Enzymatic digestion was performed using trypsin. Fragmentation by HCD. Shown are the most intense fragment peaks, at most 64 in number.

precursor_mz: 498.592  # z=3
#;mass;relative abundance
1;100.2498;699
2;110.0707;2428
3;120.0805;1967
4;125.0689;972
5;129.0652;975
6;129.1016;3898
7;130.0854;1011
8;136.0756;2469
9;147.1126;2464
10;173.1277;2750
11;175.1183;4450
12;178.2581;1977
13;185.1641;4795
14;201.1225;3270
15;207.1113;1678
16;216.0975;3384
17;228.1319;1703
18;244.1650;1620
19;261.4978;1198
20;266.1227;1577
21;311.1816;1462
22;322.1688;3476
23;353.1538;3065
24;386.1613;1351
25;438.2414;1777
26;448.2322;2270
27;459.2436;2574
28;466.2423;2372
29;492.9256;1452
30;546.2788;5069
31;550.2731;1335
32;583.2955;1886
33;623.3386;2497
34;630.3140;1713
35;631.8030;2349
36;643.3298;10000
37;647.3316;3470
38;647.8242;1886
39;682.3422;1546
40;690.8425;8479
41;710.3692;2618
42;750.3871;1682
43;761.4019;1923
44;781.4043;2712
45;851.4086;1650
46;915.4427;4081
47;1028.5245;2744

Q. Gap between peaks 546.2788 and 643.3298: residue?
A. The step is 97.0510; proline (P) has residue mass 97.0528 and matches it.

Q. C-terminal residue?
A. Arginine, i.e. R.

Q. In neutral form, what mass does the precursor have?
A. 1492.754 Da, the result of (m/z minus 1.00728) times 3.

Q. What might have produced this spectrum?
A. LSGAHIGNTPSFHR
Estimated probability: 0.99
Alternatives: none found

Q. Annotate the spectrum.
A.
| m/z | ion |
|---|---|
| 643.3298 | y5 |
| 690.8425 | y13^2 |
| 546.2788 | y4 |
| 175.1183 | y1 |
| 915.4427 | y8 |
| 322.1688 | y5^2 |
| 647.3316 | y12^2 |
| 216.0975 | internal NT |
| 201.1225 | b2 |
| 353.1538 | internal SGAH |
| 173.1277 | a2 |
| 1028.5245 | y9 |
| 459.2436 | y3 |
| 110.0707 | immonium H |
| 466.2423 | b5 |
| 448.2322 | b5-H2O |
| 120.0805 | immonium F |
| 583.2955 | y10^2 |
| 750.3871 | b8 |
| 266.1227 | internal GAH |
| 129.0652 | internal GA |